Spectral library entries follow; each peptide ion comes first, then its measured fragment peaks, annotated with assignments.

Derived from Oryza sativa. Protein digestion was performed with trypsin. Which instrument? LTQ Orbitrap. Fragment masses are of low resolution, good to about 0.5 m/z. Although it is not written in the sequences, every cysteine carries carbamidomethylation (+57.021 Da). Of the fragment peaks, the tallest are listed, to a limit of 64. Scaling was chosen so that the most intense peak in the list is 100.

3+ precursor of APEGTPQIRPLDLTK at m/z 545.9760
    169.03 2
    227.14 1
    277.10 1
    298.22 2
    361.27 5 <y3>
    362.36 2 <y3 isotope>
    394.54 4 <y10^3+>
    408.35 6
    421.81 3 <y7^2+>
    456.31 1
    478.16 10 <y8^2+>
    479.10 1
    484.00 1
    511.09 1
    516.51 13 <y14-18^3+>
    517.25 1
    522.64 100 <y14^3+>
    524.01 2
    524.95 1
    525.85 2
    528.32 2
    534.55 2
    590.95 10 <y10^2+>
    591.56 6
    603.22 2
    629.46 2 <b12-18^2+>
    638.40 5 <b12^2+>
    639.09 2
    641.33 3 <y11^2+>
    642.16 2
    661.12 3 <y12-18^2+>
    662.06 1
    670.16 31 <y12^2+>
    671.01 4
    686.34 1
    716.87 1
    725.49 14 <y13-18^2+>
    726.18 7
    734.39 32 <y13^2+>
    735.10 32
    736.44 2
    783.35 4 <y14^2+>
    784.24 1
    815.40 6
    820.62 1
    978.59 2
    1107.59 1
ID confidence: 0.99

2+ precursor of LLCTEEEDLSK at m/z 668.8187
    226.94 7 <b2>
    234.14 5 <y2>
    347.18 5 <y3>
    359.07 5 <a3>
    387.22 10 <b3>
    397.21 3
    462.43 5
    501.39 3
    546.73 18 <y9-18^2+>
    553.21 4
    554.22 2
    554.85 4
    555.84 89 <y9^2+>
    556.48 3
    565.16 3
    591.45 9 <y5>
    599.09 6 <b5-18>
    600.92 3
    603.30 3
    611.38 4
    612.19 9 <y10^2+>
    614.25 47
    615.32 6
    616.15 5
    617.30 8 <b5>
    619.60 3
    620.81 3
    622.41 3
    633.07 3
    650.05 10
    650.98 9
    656.26 6
    658.77 8
    659.67 15 <precursor-18^2+>
    720.20 16 <y6>
    734.41 5
    746.43 3 <b6>
    822.61 8
    831.35 7 <y7-18>
    833.16 5
    834.30 2
    843.43 3
    849.28 15 <y7>
    857.11 5
    875.22 3 <b7>
    880.43 5
    909.22 3
    932.36 4 <y8-18>
    945.09 3
    947.42 3
    950.43 54 <y8>
    984.23 4
    990.30 7 <b8>
    1001.47 6
    1084.84 3
    1092.41 5 <y9-18>
    1093.30 3
    1103.33 12 <b9>
    1108.61 4
    1110.31 100 <y9>
    1121.62 4
    1122.58 3
    1189.69 4
    1190.35 4 <b10>
ID confidence: 0.99

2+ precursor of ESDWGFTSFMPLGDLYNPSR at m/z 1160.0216
    473.42 8 <y4>
    636.48 6 <y5>
    694.19 4 <a6>
    704.30 4 <b6-18>
    722.40 5 <b6>
    749.49 10 <y6>
    805.26 5 <b7-18>
    864.45 6 <y7>
    873.63 4
    921.30 13 <y8>
    922.40 6 <y8 isotope>
    979.48 4
    994.62 11 <y17^2+>
    996.80 5
    1021.25 12
    1022.24 6
    1035.70 4
    1039.34 12 <b9-18>
    1057.28 9 <b9>
    1118.88 4
    1131.55 100 <y10>
    1132.56 47 <y10 isotope>
    1142.43 14
    1144.22 5
    1144.87 5
    1170.44 6 <b10-18>
    1171.31 4 <b10-18 isotope>
    1188.25 14 <b10>
    1262.65 31 <y11>
    1263.65 19 <y11 isotope>
    1269.15 4
    1273.33 6
    1296.10 9
    1306.09 5
    1317.33 5
    1322.97 8
    1323.64 9
    1324.63 6
    1335.35 4
    1346.68 6
    1381.69 6
    1409.57 17 <y12>
    1410.53 7 <y12 isotope>
    1419.68 4
    1436.64 8
    1496.79 12 <y13>
    1497.63 21
    1542.73 5 <a14>
    1597.67 13 <y14>
    1598.67 8 <y14 isotope>
    1620.83 4
    1664.40 5
    1666.64 4
    1683.87 5 <b15>
    1744.50 4
    1801.61 8
    1802.57 4
    1829.58 4
    1846.87 9 <b16>
    1943.96 4 <b17-17>
    1959.74 4
    1961.27 15
    1961.95 7
    1976.68 7
ID confidence: 0.99

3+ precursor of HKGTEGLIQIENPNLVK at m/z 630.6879
    353.35 5
    396.13 9
    404.81 24
    405.59 7
    409.93 11
    417.55 9
    418.71 20 <b8^2+>
    419.35 11
    426.27 7
    427.52 5
    460.35 6
    463.86 5 <y8^2+>
    464.78 5
    465.39 5
    469.00 11
    473.99 33
    475.11 6
    482.94 70 <b9^2+>
    516.27 5
    519.13 36
    525.40 13
    527.89 22 <y9^2+>
    530.19 8
    530.89 16
    538.37 6
    539.46 100 <b10^2+>
    547.38 6
    570.34 33 <y5>
    584.48 15 <y10^2+>
    586.61 5
    595.03 10
    603.43 5
    604.06 67 <b11^2+>
    610.26 8 <b6>
    615.88 4
    619.68 7
    652.07 11
    661.00 42 <b12^2+>
    684.40 40 <y6>
    685.41 8 <y6 isotope>
    723.31 29 <b7>
    724.43 7 <b7 isotope>
    813.29 82 <y7>
    814.35 37 <y7 isotope>
    815.46 5
    823.16 51 <b15^2+>
    824.40 5
    834.57 6
    836.40 41 <b8>
    837.41 16 <b8 isotope>
    851.42 5
    864.03 12
    872.43 49 <b16^2+>
    873.15 42
    890.96 5
    926.43 65 <y8>
    927.47 22 <y8 isotope>
    964.46 10 <b9>
    965.61 5 <b9 isotope>
    1036.53 5 <y9-18>
    1037.46 9
    1054.55 31 <y9>
    1055.65 14 <y9 isotope>
    1077.44 5 <b10>
ID confidence: 0.99